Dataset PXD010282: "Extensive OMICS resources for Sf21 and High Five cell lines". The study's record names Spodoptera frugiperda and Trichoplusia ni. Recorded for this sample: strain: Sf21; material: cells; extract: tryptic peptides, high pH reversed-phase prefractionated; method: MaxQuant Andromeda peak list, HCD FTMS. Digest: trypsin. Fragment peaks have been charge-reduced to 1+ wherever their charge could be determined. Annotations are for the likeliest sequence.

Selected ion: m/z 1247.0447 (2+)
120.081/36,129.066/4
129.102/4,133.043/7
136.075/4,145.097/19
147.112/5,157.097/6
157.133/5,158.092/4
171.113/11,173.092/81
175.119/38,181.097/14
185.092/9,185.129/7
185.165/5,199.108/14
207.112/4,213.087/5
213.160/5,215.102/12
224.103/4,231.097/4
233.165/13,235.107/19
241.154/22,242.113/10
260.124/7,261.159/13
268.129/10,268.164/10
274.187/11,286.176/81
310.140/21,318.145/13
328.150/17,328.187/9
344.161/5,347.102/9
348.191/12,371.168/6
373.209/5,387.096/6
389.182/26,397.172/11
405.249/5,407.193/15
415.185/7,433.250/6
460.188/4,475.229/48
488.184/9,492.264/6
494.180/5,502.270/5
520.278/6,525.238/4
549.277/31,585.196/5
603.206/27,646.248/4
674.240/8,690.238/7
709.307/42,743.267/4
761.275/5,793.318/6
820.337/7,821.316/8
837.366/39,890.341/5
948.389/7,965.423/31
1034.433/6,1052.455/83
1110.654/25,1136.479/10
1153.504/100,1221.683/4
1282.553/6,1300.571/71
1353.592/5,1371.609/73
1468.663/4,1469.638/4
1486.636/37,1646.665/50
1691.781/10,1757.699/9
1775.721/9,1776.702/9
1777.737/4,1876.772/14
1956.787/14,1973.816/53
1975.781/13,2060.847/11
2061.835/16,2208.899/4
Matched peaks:
  175.12 y1+ +R
  274.19 y2+ +V
  549.28 y4+ +GW(+31.99)
  709.31 y5+ +C(+57.02)
  837.37 y6+ +Q
  965.42 y7+ +Q
  1052.46 y8+ +S
  1153.50 y9+ +T
  1300.57 y10+ +F
  1371.61 y11+ +A
  1486.64 y12+ +D
  1646.67 y13+ +C(+57.02)
  1775.72 y14+ +E
  1876.77 y15+ +T
  1973.82 y16+ +P
  2060.85 y17+ +S
  173.09 b2+ +TA
  286.18 b3+ +I
  520.28 b5+ +FS
  158.09 y1-NH3+
  475.23 y3-NH3+
  820.34 y6-NH3+
  948.39 y7-NH3+
  1136.48 y9-NH3+
  1282.55 y10-H2O+
  1353.59 y11-H2O+
  1757.70 y14-H2O+
  1956.79 y16-NH3+
  268.16 b3-H2O+
  502.27 b5-H2O+
  145.10 a2+
  157.10 int SP-CO
  157.13 int AI-CO
  171.11 int PT-CO
  181.10 int PT-H2O
  185.09 int SP
  185.13 int AI
  199.11 int PT
  207.11 int FS-CO
  213.09 int TE-H2O
  231.10 int TE
  233.17 int IF-CO
  235.11 int FS
  261.16 int IF
  310.14 int PTE-H2O
  318.15 int W(+31.99)V
  328.15 int PTE
  347.10 int C(+57.02)DA
  348.19 int IFS
  407.19 int AFTS
  415.19 int SPTE
  488.18 int PTEC(+57.02)
  603.21 int PTEC(+57.02)D
  674.24 int PTEC(+57.02)DA
  120.08 Imm-F
  133.04 Imm-C(cam)
  2061.84 y17+ iso1
Sequences that fit: {"TAIFSPTEC(+57.02)DAFTSQQC(+57.02)GW(+31.99)VR": "good"}
Modifications: carbamidomethylation on C9, carbamidomethylation on C17 and dioxidation on W19 | Chemical formula: C106H157N29O37S2 | Error: +0.5 ppm | Matched intensity: 81% | Bond coverage: 18 of 20 | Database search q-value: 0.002 | Precursor neutral mass: 2492.075 Da